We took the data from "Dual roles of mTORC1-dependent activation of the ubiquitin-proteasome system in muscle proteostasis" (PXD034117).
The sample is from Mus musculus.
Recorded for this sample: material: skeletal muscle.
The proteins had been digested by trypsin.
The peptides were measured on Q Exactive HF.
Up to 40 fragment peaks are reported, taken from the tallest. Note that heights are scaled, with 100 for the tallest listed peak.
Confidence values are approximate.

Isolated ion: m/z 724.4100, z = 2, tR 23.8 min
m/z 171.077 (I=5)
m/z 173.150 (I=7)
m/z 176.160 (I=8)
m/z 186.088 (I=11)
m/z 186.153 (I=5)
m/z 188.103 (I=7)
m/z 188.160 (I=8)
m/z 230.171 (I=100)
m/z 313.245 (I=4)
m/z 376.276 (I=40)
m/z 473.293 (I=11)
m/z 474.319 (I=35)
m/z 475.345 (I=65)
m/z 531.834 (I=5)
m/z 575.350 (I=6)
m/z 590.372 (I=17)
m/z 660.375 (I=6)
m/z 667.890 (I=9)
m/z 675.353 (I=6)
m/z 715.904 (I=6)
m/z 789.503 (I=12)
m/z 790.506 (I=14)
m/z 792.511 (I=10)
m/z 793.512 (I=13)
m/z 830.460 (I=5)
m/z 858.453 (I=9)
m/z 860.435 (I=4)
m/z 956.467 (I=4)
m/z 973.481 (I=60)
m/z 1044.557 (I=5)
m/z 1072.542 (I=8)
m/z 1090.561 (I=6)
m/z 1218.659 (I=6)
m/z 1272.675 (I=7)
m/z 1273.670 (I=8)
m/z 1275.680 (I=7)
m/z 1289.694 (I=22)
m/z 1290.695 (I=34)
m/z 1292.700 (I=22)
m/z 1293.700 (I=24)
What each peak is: 376.28 is y1; 475.35 is y2; 590.37 is y3; 474.32 is y4++; 531.83 is y5++; 575.35 is y6++; 667.89 is y8++; 171.08 is b2; 858.45 is b6; 973.48 is b7; 1072.54 is b8; 830.46 is a6; 1044.56 is a8; 715.90 is precursor-NH3++; 186.09 is int(GQ); 473.29 is int(DK(tmt)); 675.35 is int(SDK(tmt)D); 230.17 is cleaved tag
Candidate: (ac)-AGQSDK(tmt)DVK(tmt) [90%]
Mods: acetylation on the N-terminus, a TMT 6/10/11-plex tag on K6 and a TMT 6/10/11-plex tag on K9; Theoretical neutral mass: 1446.8084 Da; Mass error: -2.0 ppm; Explained intensity: 63%; Cleavages seen: 8 of 8; Protein: Cytochrome b5 (Cyb5a, P56395); Position in protein: 2-10; Taxon: Mus musculus